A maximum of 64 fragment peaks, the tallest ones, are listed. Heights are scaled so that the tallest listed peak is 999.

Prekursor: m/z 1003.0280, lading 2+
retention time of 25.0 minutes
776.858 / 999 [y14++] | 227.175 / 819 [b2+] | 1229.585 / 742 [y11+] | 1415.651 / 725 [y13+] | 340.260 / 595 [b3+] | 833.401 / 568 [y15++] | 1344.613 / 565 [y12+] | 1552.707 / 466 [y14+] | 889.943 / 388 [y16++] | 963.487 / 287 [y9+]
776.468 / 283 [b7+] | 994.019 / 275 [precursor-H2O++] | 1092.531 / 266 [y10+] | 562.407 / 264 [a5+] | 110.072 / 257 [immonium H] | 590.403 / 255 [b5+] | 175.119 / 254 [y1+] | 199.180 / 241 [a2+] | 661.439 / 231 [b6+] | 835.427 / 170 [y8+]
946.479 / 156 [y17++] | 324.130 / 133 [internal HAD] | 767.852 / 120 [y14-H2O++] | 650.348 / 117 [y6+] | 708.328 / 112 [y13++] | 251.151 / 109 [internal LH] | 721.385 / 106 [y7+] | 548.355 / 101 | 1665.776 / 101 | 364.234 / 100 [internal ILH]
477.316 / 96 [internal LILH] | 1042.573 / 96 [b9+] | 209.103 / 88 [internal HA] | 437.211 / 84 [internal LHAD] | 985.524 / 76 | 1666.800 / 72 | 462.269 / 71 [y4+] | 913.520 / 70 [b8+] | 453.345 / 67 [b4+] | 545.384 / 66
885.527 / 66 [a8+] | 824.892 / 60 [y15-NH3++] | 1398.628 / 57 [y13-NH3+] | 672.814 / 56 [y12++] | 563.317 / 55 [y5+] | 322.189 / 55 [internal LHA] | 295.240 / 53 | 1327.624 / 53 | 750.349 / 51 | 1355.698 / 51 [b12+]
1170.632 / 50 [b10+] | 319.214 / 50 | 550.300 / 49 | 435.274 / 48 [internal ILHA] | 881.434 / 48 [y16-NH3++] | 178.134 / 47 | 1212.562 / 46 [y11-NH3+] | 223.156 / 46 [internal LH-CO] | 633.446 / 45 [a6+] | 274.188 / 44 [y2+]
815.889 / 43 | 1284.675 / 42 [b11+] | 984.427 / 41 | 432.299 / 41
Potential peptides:
1. ILILHADHEQNASTSTVR [99%]
Theoretical neutral mass: 2004.0389 Da | Intensity explained: 93% | Bond coverage: 16 of 17 | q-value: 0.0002

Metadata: Proteolytic enzyme: trypsin. MS/MS acquired on Q Exactive HF.